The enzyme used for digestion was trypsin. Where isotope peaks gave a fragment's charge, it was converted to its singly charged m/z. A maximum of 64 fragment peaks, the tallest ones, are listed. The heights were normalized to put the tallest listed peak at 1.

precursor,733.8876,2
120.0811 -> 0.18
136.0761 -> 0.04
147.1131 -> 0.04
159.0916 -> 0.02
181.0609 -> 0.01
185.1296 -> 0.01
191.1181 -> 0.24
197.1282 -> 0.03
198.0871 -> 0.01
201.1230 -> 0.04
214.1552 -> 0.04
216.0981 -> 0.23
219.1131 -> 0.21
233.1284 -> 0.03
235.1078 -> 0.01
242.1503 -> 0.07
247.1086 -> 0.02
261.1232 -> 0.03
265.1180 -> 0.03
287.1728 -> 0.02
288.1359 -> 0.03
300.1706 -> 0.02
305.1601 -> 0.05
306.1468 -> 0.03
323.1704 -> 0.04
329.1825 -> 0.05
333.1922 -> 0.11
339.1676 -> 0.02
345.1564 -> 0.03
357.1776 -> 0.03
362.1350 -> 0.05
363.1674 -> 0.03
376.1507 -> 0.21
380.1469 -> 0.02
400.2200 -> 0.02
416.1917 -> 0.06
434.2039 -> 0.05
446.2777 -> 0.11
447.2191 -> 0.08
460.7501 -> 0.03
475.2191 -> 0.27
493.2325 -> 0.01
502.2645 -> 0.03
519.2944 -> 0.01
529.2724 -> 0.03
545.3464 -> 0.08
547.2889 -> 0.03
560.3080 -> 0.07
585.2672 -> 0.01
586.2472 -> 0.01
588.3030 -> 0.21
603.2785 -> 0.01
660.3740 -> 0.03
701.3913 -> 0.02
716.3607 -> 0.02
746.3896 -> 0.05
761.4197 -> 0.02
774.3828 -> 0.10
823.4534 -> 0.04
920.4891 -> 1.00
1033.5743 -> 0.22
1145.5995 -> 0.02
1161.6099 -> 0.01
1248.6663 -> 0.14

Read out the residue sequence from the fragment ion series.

Precursor: m/z 733.8876; charge: 2+; neutral mass: 1465.761 Da.

y-ion ladder, read starting at the C-terminus, from H2O plus a proton (19.018):
y1 147.1131: +128.0953 = K
y2 333.1922: +186.0791 = W
y3 446.2777: +113.0855 = L/I
y4 545.3464: +99.0687 = V
y5 660.3740: +115.0276 = D
y7 920.4891: +260.1151 = a gap that fits L/I + M(+15.99), or P + Y (order open)
y8 1033.5743: +113.0852 = L/I
y10 1248.6663: +215.0920 = a gap that fits N + T, or Q + S (order open)
Going from the last y ion to the whole peptide (MH+): 218.10 = a gap that fits A + F (order open)

In the b series, reading runs from the N-terminus and begins at a proton (1.007):
b2 219.1131: +218.1058 = a gap that fits A + F (order open)
b3 306.1468: +87.0337 = S
b4 434.2039: +128.0571 = Q
b5 547.2889: +113.0850 = L/I

Sequence with mass gaps: [218.1058 Da]SQL[260.1151 Da]DVLWK. Mass does not tell L from I, so L stands for either.

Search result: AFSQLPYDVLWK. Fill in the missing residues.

218.1058 Da is AF, whose residues add up to 218.106.
260.1151 Da is PY, whose residues add up to 260.116.
Peptide mass: 1465.761 Da (calculated).

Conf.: 99%
Peaks accounted for: [(147.1131, "y1"), (333.1922, "y2"), (446.2777, "y3"), (545.3464, "y4"), (660.3740, "y5"), (920.4891, "y7"), (460.7501, "y7^2"), (1033.5743, "y8"), (1248.6663, "y10"), (219.1131, "b2"), (306.1468, "b3"), (434.2039, "b4"), (547.2889, "b5"), (288.1359, "b3-H2O"), (416.1917, "b4-H2O"), (191.1181, "a2"), (519.2944, "a5"), (198.0871, "SQ-H2O internal"), (214.1552, "QL-CO internal"), (216.0981, "SQ internal"), (233.1284, "PY-CO internal"), (235.1078, "FS internal"), (242.1503, "QL internal"), (261.1232, "PY internal"), (300.1706, "LW internal"), (329.1825, "SQL internal"), (345.1564, "FSQ-H2O internal"), (363.1674, "FSQ internal"), (376.1507, "PYD internal"), (475.2191, "PYDV internal"), (502.2645, "QLPY internal"), (588.3030, "PYDVL internal"), (774.3828, "PYDVLW internal"), (120.0811, "immonium F"), (136.0761, "immonium Y"), (159.0916, "immonium W")]